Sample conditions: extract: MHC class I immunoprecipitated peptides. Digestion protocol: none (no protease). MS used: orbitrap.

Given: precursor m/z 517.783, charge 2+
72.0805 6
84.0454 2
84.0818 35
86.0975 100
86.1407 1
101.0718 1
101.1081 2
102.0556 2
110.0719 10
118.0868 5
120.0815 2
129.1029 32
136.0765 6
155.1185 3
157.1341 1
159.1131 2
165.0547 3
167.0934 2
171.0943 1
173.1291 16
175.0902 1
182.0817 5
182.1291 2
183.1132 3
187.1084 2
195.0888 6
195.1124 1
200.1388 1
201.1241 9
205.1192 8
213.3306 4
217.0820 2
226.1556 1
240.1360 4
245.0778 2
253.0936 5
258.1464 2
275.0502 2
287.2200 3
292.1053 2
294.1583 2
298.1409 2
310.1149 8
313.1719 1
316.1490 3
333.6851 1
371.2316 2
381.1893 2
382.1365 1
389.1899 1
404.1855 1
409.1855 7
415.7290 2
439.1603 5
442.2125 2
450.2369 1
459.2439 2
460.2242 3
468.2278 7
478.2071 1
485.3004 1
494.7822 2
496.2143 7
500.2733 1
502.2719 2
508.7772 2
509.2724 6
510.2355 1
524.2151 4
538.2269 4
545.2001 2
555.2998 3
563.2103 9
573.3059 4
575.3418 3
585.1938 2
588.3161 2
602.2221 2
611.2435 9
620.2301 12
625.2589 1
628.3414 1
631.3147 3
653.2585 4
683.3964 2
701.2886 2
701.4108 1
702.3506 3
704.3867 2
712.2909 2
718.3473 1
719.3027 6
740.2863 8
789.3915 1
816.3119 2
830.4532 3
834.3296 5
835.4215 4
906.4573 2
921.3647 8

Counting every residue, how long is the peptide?
Length: 9 residues.

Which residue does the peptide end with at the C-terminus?
V, that is, valine.

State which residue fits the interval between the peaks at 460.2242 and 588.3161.
The match is lysine (K): gap 128.0919, residue mass 128.0950.

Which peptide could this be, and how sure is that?
1. KAMEKLESV (confidence 99%)

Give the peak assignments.
immonium V = 72.08; immonium E-H2O = 84.05; immonium K-NH3 = 84.08; immonium L/I = 86.10; a1 = 101.11; immonium E = 102.06; y1 = 118.09; b2-H2O = 182.13; b2-NH3 = 183.11; y2-H2O = 187.11; b2 = 200.14; y2 = 205.12; b3-H2O = 313.17; y3-H2O = 316.15; internal-EKL = 371.23; internal-MEK = 389.19; b7++ = 415.73; b4-H2O = 442.21; b8-H2O++ = 450.24; b8++ = 459.24; b4 = 460.22; internal-EKLE = 500.27; internal-MEKL = 502.27; prec-H2O++ = 508.78; prec-NH3++ = 509.27; y5 = 575.34; b5 = 588.32; b6-H2O = 683.40; b6 = 701.41; y6 = 704.39; b7 = 830.45; y7 = 835.42; y8 = 906.46

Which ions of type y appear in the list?
y1, y2, y5, y6, y7 and y8.

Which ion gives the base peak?
The peak at m/z 86.0975 is the ion immonium L/I, which here means the immonium ion of leucine or isoleucine.

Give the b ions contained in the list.
b2, b4, b5, b6, b7 and b8.